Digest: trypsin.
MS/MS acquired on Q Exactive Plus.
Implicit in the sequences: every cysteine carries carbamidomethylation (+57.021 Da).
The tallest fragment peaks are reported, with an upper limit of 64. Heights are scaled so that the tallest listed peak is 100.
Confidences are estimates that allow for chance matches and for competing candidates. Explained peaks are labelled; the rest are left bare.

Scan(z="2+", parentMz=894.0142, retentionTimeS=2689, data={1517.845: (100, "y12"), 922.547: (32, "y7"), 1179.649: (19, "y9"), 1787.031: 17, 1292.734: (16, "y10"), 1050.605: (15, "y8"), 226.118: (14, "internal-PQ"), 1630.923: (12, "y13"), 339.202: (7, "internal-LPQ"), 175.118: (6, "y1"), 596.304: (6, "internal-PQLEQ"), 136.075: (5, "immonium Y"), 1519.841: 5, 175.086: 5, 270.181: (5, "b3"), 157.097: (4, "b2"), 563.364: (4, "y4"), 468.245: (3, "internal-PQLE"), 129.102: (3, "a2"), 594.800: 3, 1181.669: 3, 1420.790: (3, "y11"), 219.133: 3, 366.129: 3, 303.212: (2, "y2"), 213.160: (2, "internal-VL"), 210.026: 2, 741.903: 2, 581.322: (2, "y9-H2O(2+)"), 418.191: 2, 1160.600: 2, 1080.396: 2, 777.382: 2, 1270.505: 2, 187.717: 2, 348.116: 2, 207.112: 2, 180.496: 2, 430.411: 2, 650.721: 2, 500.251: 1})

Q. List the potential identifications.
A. GVLPQLEQPYVFIKR
Chance of being right: 99%